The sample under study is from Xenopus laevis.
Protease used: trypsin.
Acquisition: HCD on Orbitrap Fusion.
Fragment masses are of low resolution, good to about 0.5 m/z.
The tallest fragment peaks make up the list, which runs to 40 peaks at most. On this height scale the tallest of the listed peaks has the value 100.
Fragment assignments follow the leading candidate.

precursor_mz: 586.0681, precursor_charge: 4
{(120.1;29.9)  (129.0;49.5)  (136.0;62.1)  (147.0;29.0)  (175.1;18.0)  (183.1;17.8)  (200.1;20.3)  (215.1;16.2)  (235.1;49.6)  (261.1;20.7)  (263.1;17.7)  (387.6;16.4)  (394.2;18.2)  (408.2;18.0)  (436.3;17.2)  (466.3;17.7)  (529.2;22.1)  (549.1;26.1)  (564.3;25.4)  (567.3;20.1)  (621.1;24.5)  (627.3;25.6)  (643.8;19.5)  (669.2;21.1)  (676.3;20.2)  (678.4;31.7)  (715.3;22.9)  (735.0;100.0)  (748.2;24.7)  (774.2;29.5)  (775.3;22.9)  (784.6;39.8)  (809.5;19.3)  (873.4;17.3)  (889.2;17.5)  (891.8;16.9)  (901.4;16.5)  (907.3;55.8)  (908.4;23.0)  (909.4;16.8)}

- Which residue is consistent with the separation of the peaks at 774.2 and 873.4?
  The spacing of 99.2 matches valine (V), whose residue mass is 99.1.

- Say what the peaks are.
  120.1 [immonium F]; 129.0 [y1-H2O or b2²⁺]; 147.0 [y1]; 235.1 [b4²⁺]; 387.6 [b7²⁺]; 529.2 [b14³⁺]; 621.1 [y11²⁺]; 627.3 [b6]; 678.4 [y12²⁺]; 735.0 [y13²⁺]; 774.2 [b7]; 784.6 [y14²⁺]; 873.4 [b8]; 901.4 [y16²⁺]

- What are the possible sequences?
    KQDPASFVLDTPREVINGNIK (almost certain)

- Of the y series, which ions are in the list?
  y1, y11, y12, y13, y14 and y16.

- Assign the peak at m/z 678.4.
  At m/z 678.4 the ion is y12²⁺, which denotes the last 12 residues (DTPREVINGNIK), charge 2+.

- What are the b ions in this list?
  b4, b6, b7, b8 and b14.